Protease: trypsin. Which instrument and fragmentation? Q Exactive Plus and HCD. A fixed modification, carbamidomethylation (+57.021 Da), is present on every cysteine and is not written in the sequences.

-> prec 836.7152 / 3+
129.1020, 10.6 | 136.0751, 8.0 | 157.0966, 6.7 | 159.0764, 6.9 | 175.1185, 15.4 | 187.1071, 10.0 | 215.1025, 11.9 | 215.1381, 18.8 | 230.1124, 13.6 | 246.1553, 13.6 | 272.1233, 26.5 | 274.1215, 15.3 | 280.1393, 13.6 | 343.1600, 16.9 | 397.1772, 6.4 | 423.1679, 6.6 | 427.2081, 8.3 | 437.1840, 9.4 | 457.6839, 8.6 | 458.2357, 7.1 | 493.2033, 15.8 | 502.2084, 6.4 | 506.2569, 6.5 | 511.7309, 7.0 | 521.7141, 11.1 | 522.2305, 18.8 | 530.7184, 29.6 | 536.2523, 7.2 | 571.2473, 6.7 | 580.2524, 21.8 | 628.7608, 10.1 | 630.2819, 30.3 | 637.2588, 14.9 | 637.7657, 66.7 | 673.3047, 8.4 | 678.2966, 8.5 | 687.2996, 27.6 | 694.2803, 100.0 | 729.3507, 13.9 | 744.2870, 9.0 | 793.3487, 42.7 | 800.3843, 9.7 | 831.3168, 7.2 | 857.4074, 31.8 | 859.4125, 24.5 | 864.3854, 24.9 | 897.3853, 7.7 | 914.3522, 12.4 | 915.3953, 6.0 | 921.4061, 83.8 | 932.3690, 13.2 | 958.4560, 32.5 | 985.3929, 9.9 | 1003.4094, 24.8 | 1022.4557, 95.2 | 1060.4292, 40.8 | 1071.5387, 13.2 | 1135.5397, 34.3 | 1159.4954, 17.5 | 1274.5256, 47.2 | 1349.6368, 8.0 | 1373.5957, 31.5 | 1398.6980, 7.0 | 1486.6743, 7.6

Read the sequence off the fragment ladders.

Precursor m/z = 836.7152, charge = 3+, neutral mass = 2507.124 Da.

y series, C-terminal residue first, counted from water plus a proton (19.018):
y1 175.1185: +156.1007 = R
y2 246.1553: +71.0368 = A
y4 522.2305: +276.0752 = a gap that fits E + M(+15.99) (order open)
y5 637.2588: +115.0283 = D
y6 694.2803: +57.0215 = G
y7 793.3487: +99.0684 = V
y8 864.3854: +71.0367 = A
y9 921.4061: +57.0207 = G
y10 1022.4557: +101.0496 = T
y11 1135.5397: +113.0840 = L/I
y13 1349.6368: +214.0971 = a gap that fits D + V (order open)
The gap from the last y ion to the whole peptide (MH+) is 1158.49, which corresponds to a gap of unknown composition

b series, reading in from the N-terminus, initial value a proton (1.007):
b? 280.1393: +279.1320 = a gap of unknown composition
b? 427.2081: +147.0688 = F
b? 744.2870: +317.0789 = a gap of unknown composition
b? 831.3168: +87.0298 = S
b? 932.3690: +101.0522 = T
b? 1003.4094: +71.0404 = A
b? 1060.4292: +57.0198 = G
b? 1159.4954: +99.0662 = V
b? 1274.5256: +115.0302 = D
b? 1373.5957: +99.0701 = V
b? 1486.6743: +113.0786 = L/I

So far the sequence reads (279.1320 Da)F(317.0789 Da)STAGVDVLTGAVGD(276.0752 Da)AR, with masses in place of the unread parts. L = Leu or Ile.

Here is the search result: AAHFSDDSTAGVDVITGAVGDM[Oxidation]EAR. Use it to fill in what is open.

279.1320: AAH, 279.133 by calculation
317.0789: SDD, 317.086 by calculation
276.0752: M[Oxidation]E, 276.078 by calculation
Calculated mass 2507.123 Da; observed 2507.124 Da.

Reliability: 0.99
Peak labels: {"y6": 694.2803, "y10": 1022.4557, "y9": 921.4061, "b13²⁺": 637.7657, "b13": 1274.5256, "y7": 793.3487, "b11": 1060.4292, "y11": 1135.5397, "y10-CH4SO": 958.4560, "y9-CH4SO": 857.4074, "b14": 1373.5957, "y6-CH4SO": 630.2819, "b11²⁺": 530.7184, "b14²⁺": 687.2996, "GVD internal": 272.1233, "y8": 864.3854, "b10": 1003.4094, "b12²⁺": 580.2524, "y4": 522.2305, "IT internal": 215.1381, "b12": 1159.4954, "AGVD internal": 343.1600, "b10-H2O²⁺": 493.2033, "y1": 175.1185, "y5": 637.2588, "y7-CH4SO": 729.3507, "b3": 280.1393, "TAG internal": 230.1124, "y2": 246.1553, "y11-CH4SO": 1071.5387, "b9": 932.3690, "b9-H2O": 914.3522, "VD internal": 215.1025, "b11-H2O²⁺": 521.7141, "GV-CO internal": 129.1020, "b13-H2O²⁺": 628.7608, "VD-CO internal": 187.1071, "b10-H2O": 985.3929, "y8-CH4SO": 800.3843, "b7": 744.2870, "b9-H2O²⁺": 457.6839, "b14-H2O²⁺": 678.2966, "b4": 427.2081, "y13": 1349.6368, "b15": 1486.6743, "b8": 831.3168, "y4-CH4SO": 458.2357, "y10²⁺": 511.7309, "TG internal": 159.0764, "b12-H2O²⁺": 571.2473, "GV internal": 157.0966, "b10²⁺": 502.2084, "y7²⁺": 397.1772}